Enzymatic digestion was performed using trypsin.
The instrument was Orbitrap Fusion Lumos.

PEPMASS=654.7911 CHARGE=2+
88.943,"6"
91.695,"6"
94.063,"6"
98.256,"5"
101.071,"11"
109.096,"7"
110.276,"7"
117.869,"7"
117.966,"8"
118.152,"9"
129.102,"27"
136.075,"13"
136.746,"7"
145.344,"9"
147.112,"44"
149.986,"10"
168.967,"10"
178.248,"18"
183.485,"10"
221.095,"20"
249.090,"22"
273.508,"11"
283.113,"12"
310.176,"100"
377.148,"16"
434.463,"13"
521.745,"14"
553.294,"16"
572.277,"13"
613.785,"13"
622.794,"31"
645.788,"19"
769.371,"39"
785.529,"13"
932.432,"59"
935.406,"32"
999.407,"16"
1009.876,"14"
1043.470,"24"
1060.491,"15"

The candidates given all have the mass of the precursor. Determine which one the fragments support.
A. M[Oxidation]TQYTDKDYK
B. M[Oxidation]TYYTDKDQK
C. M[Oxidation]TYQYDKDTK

Candidate A: M[Oxidation]TQYTDKDYK.

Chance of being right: 99%
Ions assigned: [(310.176, "y2"), (932.432, "y7"), (147.112, "y1"), (769.371, "y6"), (935.406, "b8-CH4SO"), (622.794, "parent-CH4SO^2+"), (129.102, "y1-H2O"), (1043.470, "y8-NH3"), (249.090, "b2"), (221.095, "a2"), (645.788, "parent-H2O^2+"), (377.148, "b3"), (999.407, "b8"), (553.294, "y4"), (1060.491, "y8"), (521.745, "y8-H2O^2+"), (136.075, "imm(Y)"), (101.071, "imm(Q)")]